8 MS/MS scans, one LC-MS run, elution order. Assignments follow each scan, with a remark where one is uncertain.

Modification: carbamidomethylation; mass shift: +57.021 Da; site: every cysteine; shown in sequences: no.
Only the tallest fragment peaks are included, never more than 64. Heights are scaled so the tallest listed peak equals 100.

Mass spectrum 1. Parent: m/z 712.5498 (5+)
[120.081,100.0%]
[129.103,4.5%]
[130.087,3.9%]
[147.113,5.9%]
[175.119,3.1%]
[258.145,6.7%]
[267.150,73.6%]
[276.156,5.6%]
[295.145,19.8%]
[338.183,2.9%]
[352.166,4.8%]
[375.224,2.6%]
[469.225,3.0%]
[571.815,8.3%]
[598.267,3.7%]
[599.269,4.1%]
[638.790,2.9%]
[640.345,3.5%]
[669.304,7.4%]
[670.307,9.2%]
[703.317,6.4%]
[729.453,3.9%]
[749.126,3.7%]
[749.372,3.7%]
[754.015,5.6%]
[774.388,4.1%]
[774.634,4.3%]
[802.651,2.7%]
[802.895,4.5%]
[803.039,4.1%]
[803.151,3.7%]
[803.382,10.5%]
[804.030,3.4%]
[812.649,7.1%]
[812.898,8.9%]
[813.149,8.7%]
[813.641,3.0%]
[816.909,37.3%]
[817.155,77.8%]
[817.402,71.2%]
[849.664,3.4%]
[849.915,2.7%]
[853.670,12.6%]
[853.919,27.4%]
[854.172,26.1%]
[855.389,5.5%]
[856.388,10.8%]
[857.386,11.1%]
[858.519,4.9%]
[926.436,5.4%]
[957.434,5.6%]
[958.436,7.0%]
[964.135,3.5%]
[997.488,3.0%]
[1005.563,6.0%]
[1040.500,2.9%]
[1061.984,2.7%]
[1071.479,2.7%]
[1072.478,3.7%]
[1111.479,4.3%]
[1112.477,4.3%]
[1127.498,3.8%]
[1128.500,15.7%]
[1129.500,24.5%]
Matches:
  FFGNTWAEMYRNRYWKEHHFEGIALVEK (90%)
Peak assignments:
m/z 147.11: y1
m/z 276.16: y2
m/z 375.22: y3
m/z 729.45: y7
m/z 1005.56: y9
m/z 571.82: y10^2
m/z 640.35: y11^2
m/z 295.15: b2
m/z 352.17: b3
m/z 129.10: y1-H2O
m/z 130.09: y1-NH3
m/z 258.15: y2-H2O
m/z 267.15: a2
m/z 120.08: immonium F

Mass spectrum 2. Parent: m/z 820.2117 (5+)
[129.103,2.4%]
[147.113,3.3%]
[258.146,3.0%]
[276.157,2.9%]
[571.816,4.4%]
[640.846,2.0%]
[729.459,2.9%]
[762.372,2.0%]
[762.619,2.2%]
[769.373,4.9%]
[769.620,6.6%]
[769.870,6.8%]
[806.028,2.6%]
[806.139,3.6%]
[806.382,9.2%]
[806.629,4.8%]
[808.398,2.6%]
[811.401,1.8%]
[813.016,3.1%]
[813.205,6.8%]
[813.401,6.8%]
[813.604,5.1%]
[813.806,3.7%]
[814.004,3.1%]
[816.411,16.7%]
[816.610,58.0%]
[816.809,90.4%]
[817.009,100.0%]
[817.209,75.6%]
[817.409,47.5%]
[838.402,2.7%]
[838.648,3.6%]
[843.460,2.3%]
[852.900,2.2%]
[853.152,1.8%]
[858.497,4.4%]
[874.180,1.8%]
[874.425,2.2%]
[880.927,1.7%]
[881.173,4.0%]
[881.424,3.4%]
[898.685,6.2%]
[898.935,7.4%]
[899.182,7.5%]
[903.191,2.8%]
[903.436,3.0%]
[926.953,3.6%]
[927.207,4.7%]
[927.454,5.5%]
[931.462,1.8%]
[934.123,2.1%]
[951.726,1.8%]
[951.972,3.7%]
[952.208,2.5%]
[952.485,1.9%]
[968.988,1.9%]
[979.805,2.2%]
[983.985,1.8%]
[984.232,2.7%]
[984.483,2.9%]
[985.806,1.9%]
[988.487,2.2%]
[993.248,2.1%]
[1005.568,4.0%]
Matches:
  QPVGRFFGNTWAEMYRNRYWKEHHFEGIALVEK via the M+1 peak (55%)
Peak assignments:
m/z 147.11: y1
m/z 276.16: y2
m/z 729.46: y7
m/z 858.50: y8
m/z 1005.57: y9
m/z 571.82: y10^2
m/z 129.10: y1-H2O
m/z 258.15: y2-H2O
m/z 816.41: precursor-H2O^5
m/z 816.61: precursor-NH3^5
m/z 816.81: precursor-NH3^5 isotope
m/z 817.01: precursor-NH3^5 2nd isotope
m/z 817.21: precursor-NH3^5 3rd isotope

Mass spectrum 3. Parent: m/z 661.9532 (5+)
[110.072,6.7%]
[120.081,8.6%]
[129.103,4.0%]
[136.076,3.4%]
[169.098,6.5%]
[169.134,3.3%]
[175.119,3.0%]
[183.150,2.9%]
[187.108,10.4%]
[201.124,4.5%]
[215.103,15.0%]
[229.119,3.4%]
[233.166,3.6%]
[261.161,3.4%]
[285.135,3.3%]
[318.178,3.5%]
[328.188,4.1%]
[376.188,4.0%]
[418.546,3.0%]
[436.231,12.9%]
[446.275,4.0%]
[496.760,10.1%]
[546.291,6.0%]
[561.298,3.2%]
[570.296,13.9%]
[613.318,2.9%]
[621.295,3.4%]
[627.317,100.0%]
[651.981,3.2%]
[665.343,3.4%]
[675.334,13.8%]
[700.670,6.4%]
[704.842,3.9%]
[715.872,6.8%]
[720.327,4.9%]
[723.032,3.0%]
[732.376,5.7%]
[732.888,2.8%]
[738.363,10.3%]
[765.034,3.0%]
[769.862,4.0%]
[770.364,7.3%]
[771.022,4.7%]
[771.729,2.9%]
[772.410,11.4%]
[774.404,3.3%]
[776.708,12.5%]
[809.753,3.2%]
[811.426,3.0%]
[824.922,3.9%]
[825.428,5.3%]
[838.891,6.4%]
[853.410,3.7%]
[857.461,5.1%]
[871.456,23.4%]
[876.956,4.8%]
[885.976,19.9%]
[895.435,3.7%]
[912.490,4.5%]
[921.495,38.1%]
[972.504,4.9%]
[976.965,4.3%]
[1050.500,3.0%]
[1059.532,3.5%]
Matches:
  HFGLRFYAFNPLAGGLLTGKYKYEDKNGK via the M+1 peak (90%)
Peak assignments:
m/z 318.18: y3
m/z 446.28: y4
m/z 561.30: y5
m/z 853.41: y7
m/z 665.34: y11^2
m/z 715.87: y12^2
m/z 772.41: y13^2
m/z 857.46: y15^2
m/z 885.98: y16^2
m/z 921.50: y17^2
m/z 285.14: b2
m/z 496.76: b8^2
m/z 570.30: b9^2
m/z 627.32: b10^2
m/z 418.55: b10^3
m/z 732.38: b12^2
m/z 824.92: b15^2
m/z 129.10: y1-H2O
m/z 187.11: y2-NH3
m/z 912.49: y17-H2O^2
m/z 110.07: immonium H
m/z 120.08: immonium F
m/z 136.08: immonium Y
m/z 825.43: b15^2 isotope

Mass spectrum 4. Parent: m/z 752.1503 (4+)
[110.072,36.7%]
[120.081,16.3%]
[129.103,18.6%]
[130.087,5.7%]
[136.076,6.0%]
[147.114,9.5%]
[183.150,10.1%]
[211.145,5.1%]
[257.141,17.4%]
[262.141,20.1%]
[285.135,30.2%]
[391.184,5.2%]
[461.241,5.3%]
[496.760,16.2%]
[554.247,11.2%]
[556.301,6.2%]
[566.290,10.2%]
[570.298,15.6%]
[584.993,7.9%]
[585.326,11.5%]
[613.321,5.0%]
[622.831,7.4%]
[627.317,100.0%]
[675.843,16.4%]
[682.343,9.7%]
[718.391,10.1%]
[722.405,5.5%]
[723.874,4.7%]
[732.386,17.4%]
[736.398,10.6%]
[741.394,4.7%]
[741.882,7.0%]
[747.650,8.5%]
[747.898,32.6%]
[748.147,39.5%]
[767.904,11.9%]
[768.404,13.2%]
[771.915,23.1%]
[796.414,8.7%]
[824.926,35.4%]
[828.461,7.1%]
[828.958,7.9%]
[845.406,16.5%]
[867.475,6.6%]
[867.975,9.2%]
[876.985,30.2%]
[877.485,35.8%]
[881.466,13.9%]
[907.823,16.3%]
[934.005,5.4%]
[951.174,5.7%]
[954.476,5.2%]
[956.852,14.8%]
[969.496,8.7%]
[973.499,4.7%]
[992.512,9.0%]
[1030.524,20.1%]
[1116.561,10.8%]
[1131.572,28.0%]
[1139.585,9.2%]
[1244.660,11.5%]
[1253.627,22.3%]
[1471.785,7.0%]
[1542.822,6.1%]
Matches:
  HFGLRFYAFNPLAGGLLTGKYKYEDK (99%)
Peak assignments:
m/z 147.11: y1
m/z 262.14: y2
m/z 391.18: y3
m/z 554.25: y4
m/z 682.34: y5
m/z 845.41: y6
m/z 973.50: y7
m/z 1030.52: y8
m/z 1131.57: y9
m/z 566.29: y9^2
m/z 1244.66: y10
m/z 622.83: y10^2
m/z 1471.79: y13
m/z 736.40: y13^2
m/z 1542.82: y14
m/z 771.92: y14^2
m/z 828.46: y15^2
m/z 876.99: y16^2
m/z 584.99: y16^3
m/z 934.01: y17^2
m/z 907.82: y24^3
m/z 956.85: y25^3
m/z 285.14: b2
m/z 461.24: b7^2
m/z 992.51: b8
m/z 496.76: b8^2
m/z 1139.59: b9
m/z 570.30: b9^2
m/z 1253.63: b10
m/z 627.32: b10^2
m/z 675.84: b11^2
m/z 732.39: b12^2
m/z 767.90: b13^2
m/z 796.41: b14^2
m/z 824.93: b15^2
m/z 881.47: b16^2
m/z 129.10: y1-H2O
m/z 130.09: y1-NH3
m/z 867.98: y16-H2O^2
m/z 723.87: b12-NH3^2
m/z 257.14: a2
m/z 747.65: precursor-H2O^4
m/z 747.90: precursor-NH3^4
m/z 183.15: int PL-CO
m/z 211.15: int PL
m/z 110.07: immonium H
m/z 120.08: immonium F
m/z 136.08: immonium Y
m/z 585.33: y16^3 isotope
m/z 748.15: precursor-NH3^4 isotope
m/z 768.40: b13^2 isotope
m/z 828.96: y15^2 isotope
m/z 877.49: y16^2 isotope

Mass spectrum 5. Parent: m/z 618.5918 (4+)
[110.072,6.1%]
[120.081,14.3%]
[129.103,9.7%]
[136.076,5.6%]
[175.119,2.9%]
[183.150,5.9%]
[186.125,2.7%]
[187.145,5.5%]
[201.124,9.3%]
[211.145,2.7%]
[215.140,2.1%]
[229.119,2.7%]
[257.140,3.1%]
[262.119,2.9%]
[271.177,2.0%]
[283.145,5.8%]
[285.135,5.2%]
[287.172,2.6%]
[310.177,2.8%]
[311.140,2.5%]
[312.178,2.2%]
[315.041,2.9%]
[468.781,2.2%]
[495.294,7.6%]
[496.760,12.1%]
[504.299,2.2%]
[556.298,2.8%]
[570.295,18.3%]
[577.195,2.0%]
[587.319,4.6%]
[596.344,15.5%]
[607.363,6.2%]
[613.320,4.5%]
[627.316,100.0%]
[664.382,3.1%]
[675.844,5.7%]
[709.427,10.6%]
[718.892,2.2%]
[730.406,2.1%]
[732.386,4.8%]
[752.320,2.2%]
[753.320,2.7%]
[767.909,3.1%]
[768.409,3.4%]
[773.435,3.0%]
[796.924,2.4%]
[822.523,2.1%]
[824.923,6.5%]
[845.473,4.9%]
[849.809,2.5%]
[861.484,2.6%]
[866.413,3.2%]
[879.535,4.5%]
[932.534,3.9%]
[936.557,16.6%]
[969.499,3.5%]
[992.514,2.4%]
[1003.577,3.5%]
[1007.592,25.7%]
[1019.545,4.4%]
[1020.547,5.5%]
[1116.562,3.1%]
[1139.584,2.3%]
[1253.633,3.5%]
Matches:
  HFGLRFYAFNPLAGGLLTGKYK via the M+1 peak (90%)
Peak assignments:
m/z 310.18: y2
m/z 495.29: y4
m/z 596.34: y5
m/z 709.43: y6
m/z 879.54: y8
m/z 936.56: y9
m/z 468.78: y9^2
m/z 1007.59: y10
m/z 504.30: y10^2
m/z 285.14: b2
m/z 992.51: b8
m/z 496.76: b8^2
m/z 1139.58: b9
m/z 570.30: b9^2
m/z 1253.63: b10
m/z 627.32: b10^2
m/z 675.84: b11^2
m/z 732.39: b12^2
m/z 767.91: b13^2
m/z 824.92: b15^2
m/z 129.10: y1-H2O
m/z 257.14: a2
m/z 183.15: int PL-CO
m/z 186.13: int GK
m/z 187.15: int LT-CO
m/z 211.15: int PL
m/z 215.14: int LT
m/z 262.12: int FN
m/z 283.15: int FY-CO
m/z 287.17: int TGK
m/z 311.14: int FY
m/z 110.07: immonium H
m/z 120.08: immonium F
m/z 136.08: immonium Y
m/z 768.41: b13^2 isotope

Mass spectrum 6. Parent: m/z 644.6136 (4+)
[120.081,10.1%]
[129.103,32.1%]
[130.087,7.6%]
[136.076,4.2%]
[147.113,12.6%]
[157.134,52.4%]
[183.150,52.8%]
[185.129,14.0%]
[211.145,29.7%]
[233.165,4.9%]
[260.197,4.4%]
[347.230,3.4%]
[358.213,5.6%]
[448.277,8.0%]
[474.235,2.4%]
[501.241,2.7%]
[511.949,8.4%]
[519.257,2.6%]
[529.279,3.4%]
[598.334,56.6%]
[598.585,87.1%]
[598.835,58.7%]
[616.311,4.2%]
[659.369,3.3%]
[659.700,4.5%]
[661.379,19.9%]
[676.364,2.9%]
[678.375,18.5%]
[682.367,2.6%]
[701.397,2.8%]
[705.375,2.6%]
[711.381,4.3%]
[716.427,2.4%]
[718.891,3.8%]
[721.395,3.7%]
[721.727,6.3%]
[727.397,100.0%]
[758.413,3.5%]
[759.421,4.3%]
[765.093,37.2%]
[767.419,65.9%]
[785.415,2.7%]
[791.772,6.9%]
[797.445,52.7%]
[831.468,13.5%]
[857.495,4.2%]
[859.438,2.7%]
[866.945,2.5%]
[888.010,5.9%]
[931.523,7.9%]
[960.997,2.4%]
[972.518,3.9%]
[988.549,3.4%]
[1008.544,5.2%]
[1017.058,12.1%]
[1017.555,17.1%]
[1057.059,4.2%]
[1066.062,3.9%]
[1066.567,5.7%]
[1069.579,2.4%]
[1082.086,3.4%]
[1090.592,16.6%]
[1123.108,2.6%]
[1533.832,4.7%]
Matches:
  AIPLFGNSLKPDSLRFQLETSLK via the M+1 peak (90%)
Peak assignments:
m/z 147.11: y1
m/z 260.20: y2
m/z 347.23: y3
m/z 448.28: y4
m/z 661.38: y11^2
m/z 718.89: y12^2
m/z 1533.83: y13
m/z 767.42: y13^2
m/z 511.95: y13^3
m/z 831.47: y14^2
m/z 888.01: y15^2
m/z 931.52: y16^2
m/z 988.55: y17^2
m/z 659.37: y17^3
m/z 1017.06: y18^2
m/z 678.38: y18^3
m/z 1090.59: y19^2
m/z 765.09: y20^3
m/z 797.45: y21^3
m/z 598.33: y21^4
m/z 185.13: b2
m/z 129.10: y1-H2O
m/z 130.09: y1-NH3
m/z 758.41: y13-H2O^2
m/z 1008.54: y18-NH3^2
m/z 1082.09: y19-NH3^2
m/z 157.13: a2
m/z 183.15: int IP-CO
m/z 211.15: int IP
m/z 358.21: int PLF
m/z 529.28: int PLFGN
m/z 616.31: int PLFGNS
m/z 120.08: immonium F
m/z 598.59: y21^4 isotope
m/z 598.84: y21^4 2nd isotope
m/z 659.70: y17^3 isotope
m/z 1017.56: y18^2 isotope

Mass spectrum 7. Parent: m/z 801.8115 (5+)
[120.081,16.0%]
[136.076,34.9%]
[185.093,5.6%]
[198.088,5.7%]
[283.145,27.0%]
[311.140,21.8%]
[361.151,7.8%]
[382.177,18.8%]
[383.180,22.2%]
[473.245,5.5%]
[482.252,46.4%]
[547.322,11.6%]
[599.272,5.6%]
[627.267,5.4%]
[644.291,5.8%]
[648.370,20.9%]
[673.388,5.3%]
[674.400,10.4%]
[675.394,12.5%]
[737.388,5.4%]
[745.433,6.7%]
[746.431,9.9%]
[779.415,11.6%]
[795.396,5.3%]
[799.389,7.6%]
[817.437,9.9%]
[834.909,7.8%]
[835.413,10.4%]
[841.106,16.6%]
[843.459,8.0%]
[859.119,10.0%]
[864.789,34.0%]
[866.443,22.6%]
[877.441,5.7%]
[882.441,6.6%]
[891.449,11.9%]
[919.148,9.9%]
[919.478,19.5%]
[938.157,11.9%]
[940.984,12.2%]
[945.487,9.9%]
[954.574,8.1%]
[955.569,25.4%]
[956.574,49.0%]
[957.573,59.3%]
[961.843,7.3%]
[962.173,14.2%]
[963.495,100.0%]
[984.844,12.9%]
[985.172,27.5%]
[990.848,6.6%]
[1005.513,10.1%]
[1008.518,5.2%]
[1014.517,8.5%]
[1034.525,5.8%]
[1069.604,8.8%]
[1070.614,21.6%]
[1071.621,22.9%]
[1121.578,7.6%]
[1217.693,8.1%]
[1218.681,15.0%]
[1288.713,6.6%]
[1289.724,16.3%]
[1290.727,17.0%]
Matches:
  NRYWKEHHFEGIALVEKALQAAYGASAPSMTSATLR via the M+1 peak (85%)
Peak assignments:
m/z 547.32: y5
m/z 648.37: y6
m/z 779.42: y7
m/z 866.44: y8
m/z 963.50: y9
m/z 482.25: y9^2
m/z 1034.53: y10
m/z 1121.58: y11
m/z 877.44: b6
m/z 799.39: b12^2
m/z 834.91: b13^2
m/z 891.45: b14^2
m/z 940.98: b15^2
m/z 1005.51: b16^2
m/z 817.44: b20^3
m/z 841.11: b21^3
m/z 864.79: b22^3
m/z 919.15: b23^3
m/z 938.16: b24^3
m/z 961.84: b25^3
m/z 990.85: b26^3
m/z 1014.52: b27^3
m/z 945.49: y9-H2O
m/z 473.25: y9-H2O^2
m/z 882.44: b14-H2O^2
m/z 185.09: int PS
m/z 120.08: immonium F
m/z 136.08: immonium Y
m/z 835.41: b13^2 isotope
m/z 919.48: b23^3 isotope
m/z 962.17: b25^3 isotope

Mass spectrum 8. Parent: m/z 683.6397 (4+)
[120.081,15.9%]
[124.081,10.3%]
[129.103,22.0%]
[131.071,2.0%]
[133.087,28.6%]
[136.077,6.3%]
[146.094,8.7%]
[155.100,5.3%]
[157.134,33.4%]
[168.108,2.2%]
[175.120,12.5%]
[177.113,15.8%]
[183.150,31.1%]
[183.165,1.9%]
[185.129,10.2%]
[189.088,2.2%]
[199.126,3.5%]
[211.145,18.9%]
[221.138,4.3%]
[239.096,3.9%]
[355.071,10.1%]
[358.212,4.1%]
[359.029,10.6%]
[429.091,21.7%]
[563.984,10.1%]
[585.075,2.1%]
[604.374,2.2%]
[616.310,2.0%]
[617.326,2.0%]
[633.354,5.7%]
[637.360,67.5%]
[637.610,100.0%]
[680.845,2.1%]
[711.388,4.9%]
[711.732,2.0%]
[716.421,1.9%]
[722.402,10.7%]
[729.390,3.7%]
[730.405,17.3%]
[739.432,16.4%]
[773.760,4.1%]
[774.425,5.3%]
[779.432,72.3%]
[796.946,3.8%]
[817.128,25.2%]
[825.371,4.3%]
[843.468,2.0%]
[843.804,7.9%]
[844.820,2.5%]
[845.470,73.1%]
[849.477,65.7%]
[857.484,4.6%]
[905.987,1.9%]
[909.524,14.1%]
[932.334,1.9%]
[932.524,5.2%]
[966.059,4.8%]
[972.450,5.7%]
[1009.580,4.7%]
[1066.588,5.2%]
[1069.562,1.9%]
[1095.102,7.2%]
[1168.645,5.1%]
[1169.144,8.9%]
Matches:
  AIPLFGNSLKPDSLRFQLETSLKR via the M+1 peak (90%)
Peak assignments:
m/z 175.12: y1
m/z 604.37: y5
m/z 739.43: y12^2
m/z 796.95: y13^2
m/z 845.47: y14^2
m/z 563.98: y14^3
m/z 909.52: y15^2
m/z 966.06: y16^2
m/z 1009.58: y17^2
m/z 1066.59: y18^2
m/z 1095.10: y19^2
m/z 730.41: y19^3
m/z 1168.65: y20^2
m/z 779.43: y20^3
m/z 817.13: y21^3
m/z 849.48: y22^3
m/z 637.36: y22^4
m/z 185.13: b2
m/z 358.21: y6-H2O^2
m/z 157.13: a2
m/z 183.15: int IP-CO
m/z 189.09: int TS
m/z 211.15: int IP
m/z 616.31: int PLFGNS
m/z 120.08: immonium F
m/z 637.61: y22^4 isotope
m/z 1169.14: y20^2 isotope

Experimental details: Sample from Homo sapiens. The digestion used trypsin. Fragmentation mode: HCD.